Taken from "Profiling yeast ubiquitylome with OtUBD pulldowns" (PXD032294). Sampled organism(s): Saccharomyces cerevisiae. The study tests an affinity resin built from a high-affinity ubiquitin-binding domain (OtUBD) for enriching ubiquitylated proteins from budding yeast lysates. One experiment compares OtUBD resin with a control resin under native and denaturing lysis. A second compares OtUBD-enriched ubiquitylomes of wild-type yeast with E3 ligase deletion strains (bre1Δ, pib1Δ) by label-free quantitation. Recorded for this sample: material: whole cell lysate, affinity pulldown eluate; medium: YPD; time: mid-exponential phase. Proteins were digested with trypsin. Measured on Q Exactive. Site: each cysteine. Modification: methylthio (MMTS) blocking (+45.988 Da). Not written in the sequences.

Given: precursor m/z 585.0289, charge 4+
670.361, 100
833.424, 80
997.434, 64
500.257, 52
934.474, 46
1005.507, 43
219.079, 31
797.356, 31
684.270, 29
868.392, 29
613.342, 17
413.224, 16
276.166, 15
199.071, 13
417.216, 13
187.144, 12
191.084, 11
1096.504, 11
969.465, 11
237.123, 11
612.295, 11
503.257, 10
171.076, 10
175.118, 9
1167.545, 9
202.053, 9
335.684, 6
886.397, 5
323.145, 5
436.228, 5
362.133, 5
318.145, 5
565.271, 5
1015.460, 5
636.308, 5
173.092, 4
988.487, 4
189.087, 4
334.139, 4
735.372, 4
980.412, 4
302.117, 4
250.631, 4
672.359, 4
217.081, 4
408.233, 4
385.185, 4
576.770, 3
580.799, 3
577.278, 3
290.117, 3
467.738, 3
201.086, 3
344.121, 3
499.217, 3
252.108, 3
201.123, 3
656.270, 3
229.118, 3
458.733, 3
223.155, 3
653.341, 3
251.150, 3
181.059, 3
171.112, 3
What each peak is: 175.118 = y1, 276.166 = y2, 413.224 = y3, 500.257 = y4, 250.631 = y4²⁺, 613.342 = y5, 670.361 = y6, 335.684 = y6²⁺, 833.424 = y7, 417.216 = y7²⁺, 934.474 = y8, 467.738 = y8²⁺, 1005.507 = y9, 503.257 = y9²⁺, 576.770 = y10²⁺, 612.295 = y11²⁺, 217.081 = b2, 886.397 = b8, 653.341 = y6-NH3, 458.733 = y8-H2O²⁺, 988.487 = y9-NH3, 199.071 = b2-H2O, 362.133 = b3-H2O, 684.270 = b6-H2O, 797.356 = b7-H2O, 868.392 = b8-H2O, 997.434 = b9-H2O, 499.217 = b9-H2O²⁺, 1096.504 = b10-H2O, 1167.545 = b11-H2O, 189.087 = a2, 171.112 = int(VA), 173.092 = int(AT), 191.084 = int(AM(+15.99)-CO), 201.086 = int(AE), 201.123 = int(LS), 219.079 = int(AM(+15.99)), 223.155 = int(HL-CO), 229.118 = int(EV), 251.150 = int(HL), 252.108 = int(NH), 290.117 = int(AM(+15.99)A), 318.145 = int(VAM(+15.99)), 323.145 = int(ANH), 436.228 = int(ANHL)
Likeliest peptide: ESYANHLAEVAM(+15.99)ATYGLSHTR (confident, 99%)
PTMs: oxidation on M12
Elemental formula: C100H153N29O34S
Monoisotopic mass: 2336.0855 Da
Precursor mass error: +0.4 ppm
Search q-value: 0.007
Protein's organism: Saccharomyces cerevisiae
Residues the ladder does not order: E1-S2, Y3-A8, E9-V10